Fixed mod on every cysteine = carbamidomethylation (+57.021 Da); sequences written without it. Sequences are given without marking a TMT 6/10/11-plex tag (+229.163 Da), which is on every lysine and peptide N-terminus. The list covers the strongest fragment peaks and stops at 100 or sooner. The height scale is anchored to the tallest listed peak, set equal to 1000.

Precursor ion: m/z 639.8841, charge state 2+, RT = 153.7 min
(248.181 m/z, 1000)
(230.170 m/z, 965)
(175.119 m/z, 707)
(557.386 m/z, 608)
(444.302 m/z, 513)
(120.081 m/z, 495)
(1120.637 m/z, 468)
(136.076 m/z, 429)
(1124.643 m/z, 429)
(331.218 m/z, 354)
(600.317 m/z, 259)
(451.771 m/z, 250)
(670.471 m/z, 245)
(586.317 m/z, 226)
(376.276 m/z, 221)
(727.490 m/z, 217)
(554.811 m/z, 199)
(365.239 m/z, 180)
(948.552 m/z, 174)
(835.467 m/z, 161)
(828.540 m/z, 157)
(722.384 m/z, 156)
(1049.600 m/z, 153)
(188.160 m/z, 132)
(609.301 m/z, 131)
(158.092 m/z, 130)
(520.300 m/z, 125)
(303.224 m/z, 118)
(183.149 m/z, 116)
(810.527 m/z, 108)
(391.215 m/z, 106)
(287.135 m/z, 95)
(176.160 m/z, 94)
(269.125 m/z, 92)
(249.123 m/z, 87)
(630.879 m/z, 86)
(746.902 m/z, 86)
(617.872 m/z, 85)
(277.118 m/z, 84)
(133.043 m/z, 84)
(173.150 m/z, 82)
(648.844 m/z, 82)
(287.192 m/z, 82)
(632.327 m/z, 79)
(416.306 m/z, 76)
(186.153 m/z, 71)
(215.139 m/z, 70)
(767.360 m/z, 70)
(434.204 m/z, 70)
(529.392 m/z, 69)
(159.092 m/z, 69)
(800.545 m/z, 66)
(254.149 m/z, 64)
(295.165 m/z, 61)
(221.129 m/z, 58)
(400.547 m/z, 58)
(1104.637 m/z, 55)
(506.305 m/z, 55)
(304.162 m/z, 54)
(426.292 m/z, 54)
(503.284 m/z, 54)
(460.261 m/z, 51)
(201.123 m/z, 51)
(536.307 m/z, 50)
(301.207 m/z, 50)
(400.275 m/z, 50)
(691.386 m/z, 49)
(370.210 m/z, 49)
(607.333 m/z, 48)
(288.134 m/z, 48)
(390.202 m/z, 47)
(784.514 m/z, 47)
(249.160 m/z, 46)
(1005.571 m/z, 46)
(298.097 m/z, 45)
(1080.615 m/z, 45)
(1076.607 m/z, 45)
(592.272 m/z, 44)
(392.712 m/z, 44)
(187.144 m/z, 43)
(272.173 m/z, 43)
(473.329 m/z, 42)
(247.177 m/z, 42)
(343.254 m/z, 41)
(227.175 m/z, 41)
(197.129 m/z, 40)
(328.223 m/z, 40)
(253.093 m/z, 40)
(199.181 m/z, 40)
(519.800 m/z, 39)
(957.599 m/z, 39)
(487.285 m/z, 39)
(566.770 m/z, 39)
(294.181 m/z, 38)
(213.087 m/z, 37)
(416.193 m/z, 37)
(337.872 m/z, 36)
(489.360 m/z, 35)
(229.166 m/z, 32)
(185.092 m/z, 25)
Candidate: TLIIGTFER
Assignment confidence: very strong, 99%
Modified residues: only the fixed ones
Theoretical neutral mass: 1277.7546 Da
Share of listed intensity explained: 44%
Backbone bonds with an ion: 8 of 8
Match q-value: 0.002
Species: Homo sapiens
Specificity: one end was not made by the enzyme
Residues the ladder does not order: none
Fragment matches: 120.08 [F immonium], 158.09 [y1-NH3], 175.12 [y1], 230.17 [tag ion], 287.14 [y2-NH3], 303.22 [a1], 304.16 [y2], 331.22 [b1], 416.31 [a2], 426.29 [b2-H2O], 434.20 [y3-NH3], 444.30 [b2], 529.39 [a3], 557.39 [b3], 592.27 [y5-NH3], 609.30 [y5], 630.88 [p-H2O++], 670.47 [b4], 722.38 [y6], 727.49 [b5], 800.55 [a6], 810.53 [b6-H2O], 828.54 [b6], 835.47 [y7], 948.55 [y8], 957.60 [b7-H2O]

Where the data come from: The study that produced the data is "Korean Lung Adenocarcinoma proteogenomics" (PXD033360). The sample analysed here came from Homo sapiens. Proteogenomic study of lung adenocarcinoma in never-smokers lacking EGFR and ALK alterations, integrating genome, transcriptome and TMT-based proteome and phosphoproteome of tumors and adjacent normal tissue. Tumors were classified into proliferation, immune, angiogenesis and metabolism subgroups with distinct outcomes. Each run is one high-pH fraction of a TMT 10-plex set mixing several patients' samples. Protease used: trypsin. The mass spectrometer used was Q Exactive, with HCD as the fragmentation method.